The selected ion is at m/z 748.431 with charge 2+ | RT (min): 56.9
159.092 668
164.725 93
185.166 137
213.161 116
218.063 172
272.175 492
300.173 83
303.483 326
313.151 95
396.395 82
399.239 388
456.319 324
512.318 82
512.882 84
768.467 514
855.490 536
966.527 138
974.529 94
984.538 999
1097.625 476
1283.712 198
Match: LVWIESPTNPLVK - near certain
Mods: none
Chemical formula: C71H114N16O19
Share of listed intensity explained: 86%
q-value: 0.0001
Taxon: Drosophila melanogaster
Labelled peaks:
456.319: y4
768.467: y7
855.490: y8
984.538: y9
1097.625: y10
1283.712: y11
213.161: b2
399.239: b3
512.318: b4
966.527: y9-18
185.166: a2
272.175: int(WI-28)
300.173: int(WI)
313.151: int(PTN)
159.092: W immonium

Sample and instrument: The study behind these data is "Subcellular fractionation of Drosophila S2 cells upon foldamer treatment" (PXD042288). Sample organism: Drosophila melanogaster. Sample details: material: cultured cells; medium: Schneider's Drosophila medium; time: 48 h. Peptides were produced with trypsin as the protease. The spectra come from Q Exactive HF, and fragmentation was by HCD.